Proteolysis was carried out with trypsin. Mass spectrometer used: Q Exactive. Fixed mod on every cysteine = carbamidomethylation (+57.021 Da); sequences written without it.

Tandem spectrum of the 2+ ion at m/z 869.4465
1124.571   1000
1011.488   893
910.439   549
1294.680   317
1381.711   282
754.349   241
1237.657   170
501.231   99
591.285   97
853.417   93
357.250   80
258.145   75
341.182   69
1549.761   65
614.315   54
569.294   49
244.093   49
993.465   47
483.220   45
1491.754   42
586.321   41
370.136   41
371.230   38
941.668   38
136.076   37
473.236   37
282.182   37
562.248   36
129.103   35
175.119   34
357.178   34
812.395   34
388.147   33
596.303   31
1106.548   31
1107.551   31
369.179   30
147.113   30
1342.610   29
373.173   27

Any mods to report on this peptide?
No.

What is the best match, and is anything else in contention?
1. IDQSGIITGVYSNGASR | very strong

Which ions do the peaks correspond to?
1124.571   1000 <y11>
1011.488   893 <y10>
910.439   549 <y9>
1294.680   317 <y13>
1381.711   282 <y14>
754.349   241 <y7>
1237.657   170 <y12>
501.231   99 <b5>
591.285   97 <y6>
853.417   93 <y8>
357.250   80 <n/a>
258.145   75 <int(SGI)>
341.182   69 <n/a>
1549.761   65 <n/a>
614.315   54 <b6>
569.294   49 <n/a>
244.093   49 <int(DQ)>
993.465   47 <n/a>
483.220   45 <b5-H2O>
1491.754   42 <y15-H2O>
586.321   41 <a6>
370.136   41 <n/a>
371.230   38 <int(SGII)>
941.668   38 <n/a>
136.076   37 <Imm-Y>
473.236   37 <a5>
282.182   37 <n/a>
562.248   36 <n/a>
129.103   35 <n/a>
175.119   34 <y1>
357.178   34 <b3>
812.395   34 <n/a>
388.147   33 <int(DQSG)>
596.303   31 <b6-H2O>
1106.548   31 <n/a>
1107.551   31 <y11-NH3>
369.179   30 <n/a>
147.113   30 <n/a>
1342.610   29 <n/a>
373.173   27 <n/a>

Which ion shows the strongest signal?
The signal at m/z 1124.571 is annotated y11: the last 11 residues (ITGVYSNGASR), charge 1+.

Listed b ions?
b3, b5 and b6.

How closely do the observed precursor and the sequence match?
The calculated value is m/z 869.4419, and the resulting error is +5.2 ppm.

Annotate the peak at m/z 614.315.
Assignment for m/z 614.315: b6, i.e. the first 6 residues (IDQSGI), charge 1+.